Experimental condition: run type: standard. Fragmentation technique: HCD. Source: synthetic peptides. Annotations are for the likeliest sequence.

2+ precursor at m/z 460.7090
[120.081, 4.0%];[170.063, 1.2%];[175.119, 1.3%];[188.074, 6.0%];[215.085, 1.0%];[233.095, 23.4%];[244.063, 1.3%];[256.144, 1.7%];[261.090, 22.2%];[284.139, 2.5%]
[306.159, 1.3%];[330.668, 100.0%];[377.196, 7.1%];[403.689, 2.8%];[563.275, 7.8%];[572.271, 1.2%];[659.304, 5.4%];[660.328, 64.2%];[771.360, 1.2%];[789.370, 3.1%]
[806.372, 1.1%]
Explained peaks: 175.119 y1 +R | 306.159 y2 +M | 377.196 y3 +A | 563.275 y4 +W | 660.328 y5 +P | 330.668 y5++ | 789.370 y6 +E | 261.090 b2 +ME | 771.360 y6-H2O | 233.095 a2 | 256.144 internal-PW-CO | 284.139 internal-PW
Suggested sequence: MEPWAMR, probability 0.99
Matched intensity: 91%; Neutral mass: 919.403 Da